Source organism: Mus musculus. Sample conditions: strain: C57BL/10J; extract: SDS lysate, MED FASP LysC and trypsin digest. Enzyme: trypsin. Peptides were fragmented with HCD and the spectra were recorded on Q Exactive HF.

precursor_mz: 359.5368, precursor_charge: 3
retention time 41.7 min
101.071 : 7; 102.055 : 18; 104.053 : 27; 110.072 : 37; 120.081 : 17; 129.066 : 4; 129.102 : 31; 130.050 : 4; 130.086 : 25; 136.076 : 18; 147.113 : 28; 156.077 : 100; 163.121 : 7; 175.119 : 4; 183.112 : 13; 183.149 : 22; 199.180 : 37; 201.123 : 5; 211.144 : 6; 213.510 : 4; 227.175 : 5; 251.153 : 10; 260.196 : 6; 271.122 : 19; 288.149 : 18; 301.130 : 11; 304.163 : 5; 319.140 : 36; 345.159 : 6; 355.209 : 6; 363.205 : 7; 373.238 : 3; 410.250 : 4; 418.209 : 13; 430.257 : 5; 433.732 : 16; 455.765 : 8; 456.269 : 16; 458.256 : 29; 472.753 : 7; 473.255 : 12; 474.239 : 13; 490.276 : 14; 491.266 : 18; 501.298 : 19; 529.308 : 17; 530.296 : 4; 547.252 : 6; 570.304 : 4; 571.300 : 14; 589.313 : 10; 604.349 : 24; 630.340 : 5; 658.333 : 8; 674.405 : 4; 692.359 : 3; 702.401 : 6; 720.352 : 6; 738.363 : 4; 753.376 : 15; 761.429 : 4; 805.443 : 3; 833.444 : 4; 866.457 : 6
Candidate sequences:
  PLISRTMMK	98%
Modified residues: none
Elemental formula: C46H85N13O12S2
Bond coverage: 4 of 8
Neutral mass: 1075.589 Da
Order not shown by the fragments: S4-M8
Assigned peaks:
101.071 : 7 (?); 102.055 : 18 (?); 104.053 : 27 (Imm-M); 110.072 : 37 (?); 120.081 : 17 (?); 129.066 : 4 (?); 129.102 : 31 (y_1-H2O); 130.050 : 4 (?); 130.086 : 25 (y_1-NH3); 136.076 : 18 (?); 147.113 : 28 (y_1); 156.077 : 100 (?); 163.121 : 7 (?); 175.119 : 4 (?); 183.112 : 13 (?); 183.149 : 22 (a_2); 199.180 : 37 (?); 201.123 : 5 (?); 211.144 : 6 (b_2); 213.510 : 4 (?); 227.175 : 5 (?); 251.153 : 10 (?); 260.196 : 6 (?); 271.122 : 19 (?); 288.149 : 18 (?); 301.130 : 11 (?); 304.163 : 5 (?); 319.140 : 36 (?); 345.159 : 6 (?); 355.209 : 6 (?); 363.205 : 7 (?); 373.238 : 3 (?); 410.250 : 4 (?); 418.209 : 13 (?); 430.257 : 5 (?); 433.732 : 16 (y_7^2); 455.765 : 8 (?); 456.269 : 16 (?); 458.256 : 29 (?); 472.753 : 7 (?); 473.255 : 12 (?); 474.239 : 13 (?); 490.276 : 14 (y_8^2); 491.266 : 18 (?); 501.298 : 19 (?); 529.308 : 17 (?); 530.296 : 4 (?); 547.252 : 6 (?); 570.304 : 4 (?); 571.300 : 14 (?); 589.313 : 10 (?); 604.349 : 24 (?); 630.340 : 5 (?); 658.333 : 8 (?); 674.405 : 4 (?); 692.359 : 3 (?); 702.401 : 6 (?); 720.352 : 6 (?); 738.363 : 4 (?); 753.376 : 15 (y_6); 761.429 : 4 (?); 805.443 : 3 (?); 833.444 : 4 (?); 866.457 : 6 (y_7)